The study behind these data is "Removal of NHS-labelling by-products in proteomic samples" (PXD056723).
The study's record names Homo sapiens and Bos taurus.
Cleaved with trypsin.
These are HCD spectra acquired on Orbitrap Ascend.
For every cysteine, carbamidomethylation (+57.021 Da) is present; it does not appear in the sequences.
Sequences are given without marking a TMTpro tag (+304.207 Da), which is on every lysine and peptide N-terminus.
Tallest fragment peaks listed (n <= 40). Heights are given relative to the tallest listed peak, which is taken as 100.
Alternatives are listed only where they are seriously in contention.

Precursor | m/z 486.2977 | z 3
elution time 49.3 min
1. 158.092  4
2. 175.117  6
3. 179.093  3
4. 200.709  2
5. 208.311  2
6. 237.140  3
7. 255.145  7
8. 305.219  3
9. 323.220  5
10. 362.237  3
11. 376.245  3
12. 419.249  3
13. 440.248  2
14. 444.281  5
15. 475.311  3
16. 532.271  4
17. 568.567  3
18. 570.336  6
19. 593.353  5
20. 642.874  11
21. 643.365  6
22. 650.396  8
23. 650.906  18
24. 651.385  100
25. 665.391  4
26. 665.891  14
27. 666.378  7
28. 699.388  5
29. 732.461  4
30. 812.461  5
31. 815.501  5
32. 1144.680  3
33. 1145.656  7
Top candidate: AIRLELQGPR (prob. 99%)
Error: -9.2 ppm | Share of listed intensity explained: 19% | Bond coverage: 6 of 9 | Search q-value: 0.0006 | Observed mass: 1455.871 Da | Order taken from the database: I2-R3, L6-G8
Explained peaks:
1. 158.092  4 = y1-NH3
2. 175.117  6 = y1
3. 179.093  3 = ?
4. 200.709  2 = ?
5. 208.311  2 = ?
6. 237.140  3 = ?
7. 255.145  7 = y2-NH3
8. 305.219  3 = ?
9. 323.220  5 = b3++
10. 362.237  3 = ?
11. 376.245  3 = b1
12. 419.249  3 = ?
13. 440.248  2 = ?
14. 444.281  5 = b5++
15. 475.311  3 = ?
16. 532.271  4 = ?
17. 568.567  3 = ?
18. 570.336  6 = y5
19. 593.353  5 = b8++
20. 642.874  11 = ?
21. 643.365  6 = ?
22. 650.396  8 = ?
23. 650.906  18 = ?
24. 651.385  100 = ?
25. 665.391  4 = ?
26. 665.891  14 = ?
27. 666.378  7 = ?
28. 699.388  5 = y6
29. 732.461  4 = ?
30. 812.461  5 = y7
31. 815.501  5 = ?
32. 1144.680  3 = ?
33. 1145.656  7 = ?